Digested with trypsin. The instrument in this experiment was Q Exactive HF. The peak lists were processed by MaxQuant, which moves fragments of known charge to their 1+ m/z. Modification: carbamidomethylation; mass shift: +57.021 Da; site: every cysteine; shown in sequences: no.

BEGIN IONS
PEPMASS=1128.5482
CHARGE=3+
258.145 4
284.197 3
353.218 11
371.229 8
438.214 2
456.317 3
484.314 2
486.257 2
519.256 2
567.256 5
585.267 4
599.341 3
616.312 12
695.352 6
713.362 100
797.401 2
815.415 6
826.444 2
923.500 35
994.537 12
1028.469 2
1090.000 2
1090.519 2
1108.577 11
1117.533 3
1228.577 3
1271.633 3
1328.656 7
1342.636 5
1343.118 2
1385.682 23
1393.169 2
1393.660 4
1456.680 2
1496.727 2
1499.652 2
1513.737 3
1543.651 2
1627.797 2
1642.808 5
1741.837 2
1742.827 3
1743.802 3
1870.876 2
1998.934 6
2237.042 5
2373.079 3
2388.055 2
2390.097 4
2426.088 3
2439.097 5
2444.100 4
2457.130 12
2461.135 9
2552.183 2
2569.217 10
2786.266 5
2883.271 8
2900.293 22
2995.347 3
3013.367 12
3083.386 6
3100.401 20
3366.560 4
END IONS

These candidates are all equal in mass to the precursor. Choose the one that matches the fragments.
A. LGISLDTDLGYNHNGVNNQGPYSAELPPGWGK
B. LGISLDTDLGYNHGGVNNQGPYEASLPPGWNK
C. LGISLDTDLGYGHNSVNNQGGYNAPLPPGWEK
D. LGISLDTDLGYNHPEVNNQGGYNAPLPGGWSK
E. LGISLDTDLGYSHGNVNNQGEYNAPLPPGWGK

LGISLDTDLGYGHNSVNNQGGYNAPLPPGWEK, option C. Matched b and y ions by option: 15 for A, 15 for B, 32 for C, 13 for D and 20 for E.

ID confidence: very strong, 99%
What each peak is:
y(2)-H2O: 258.145
b(3): 284.197
b(4)-H2O: 353.218
b(4): 371.229
internal PPGW: 438.214
a(5): 456.317
b(5): 484.314
y(4): 519.256
internal PPGWE: 567.256
b(6): 599.341
y(5): 616.312
y(6)-H2O: 695.352
y(6): 713.362
b(8)-H2O: 797.401
b(8): 815.415
y(7): 826.444
y(8): 923.500
y(9): 994.537
y(20)++: 1090.000
y(10): 1108.577
y(23)++: 1228.577
y(11): 1271.633
y(12): 1328.656
y(25)++: 1342.636
y(13): 1385.682
y(26)++: 1393.169
y(26)++ isotope: 1393.660
b(14): 1456.680
y(14)-NH3: 1496.727
y(14): 1513.737
y(15): 1627.797
b(16): 1642.808
y(16): 1741.837
y(16) isotope: 1742.827
b(18): 1870.876
b(19): 1998.934
b(23)-NH3: 2373.079
b(23): 2390.097
y(23)-NH3: 2439.097
b(24)-NH3: 2444.100
b(24): 2461.135
y(24)-NH3: 2552.183
y(24): 2569.217
y(27)-NH3: 2883.271
y(27): 2900.293
y(28)-H2O: 2995.347
y(28): 3013.367
y(29)-NH3: 3083.386
y(29): 3100.401